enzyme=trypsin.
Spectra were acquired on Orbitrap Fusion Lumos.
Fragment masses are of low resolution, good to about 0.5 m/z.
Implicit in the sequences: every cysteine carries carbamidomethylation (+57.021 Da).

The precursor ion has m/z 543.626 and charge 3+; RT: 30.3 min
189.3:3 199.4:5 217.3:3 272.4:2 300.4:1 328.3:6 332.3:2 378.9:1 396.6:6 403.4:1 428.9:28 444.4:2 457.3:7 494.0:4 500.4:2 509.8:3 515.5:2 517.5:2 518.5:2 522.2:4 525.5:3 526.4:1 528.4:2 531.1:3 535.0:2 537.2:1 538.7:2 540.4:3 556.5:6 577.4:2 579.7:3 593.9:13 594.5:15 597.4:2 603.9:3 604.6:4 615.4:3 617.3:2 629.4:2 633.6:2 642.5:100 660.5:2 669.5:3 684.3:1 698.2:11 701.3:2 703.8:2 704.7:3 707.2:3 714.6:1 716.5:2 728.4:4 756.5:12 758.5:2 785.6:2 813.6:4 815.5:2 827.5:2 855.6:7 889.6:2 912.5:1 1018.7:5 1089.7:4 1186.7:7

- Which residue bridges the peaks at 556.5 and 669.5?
  Delta = 113.0; match: leucine or isoleucine (L/I) (residue mass 113.1).

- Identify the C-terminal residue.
  The residue is arginine (R).

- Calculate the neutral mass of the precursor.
  In daltons, 1627.856, from (m/z − 1.00728) × 3.

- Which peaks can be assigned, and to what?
  457.3 -> y4+ | 509.8 -> y9++ | 522.2 -> b5-H2O+ | 528.4 -> b10-H2O++ | 556.5 -> y5+ | 593.9 -> y11++ | 615.4 -> b12++ | 642.5 -> y12++ | 669.5 -> y6+ | 698.2 -> y13-H2O++ | 707.2 -> y13++ | 756.5 -> y7+ | 855.6 -> y8+ | 1018.7 -> y9+ | 1089.7 -> y10+ | 1186.7 -> y11+

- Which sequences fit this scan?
  DTEPPAYVSIVGKPR
Confidence: 0.99
Other candidates: nothing close

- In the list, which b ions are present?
  b12.

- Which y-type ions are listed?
  y4, y5, y6, y7, y8, y9, y10, y11, y12 and y13.

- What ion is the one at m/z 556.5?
  mz=556.5; ion=y5+; description=the last 5 residues (VGKPR), charge 1+

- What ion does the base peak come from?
  Peak at m/z 642.5, assigned y12++: the last 12 residues (PPAYVSIVGKPR), charge 2+.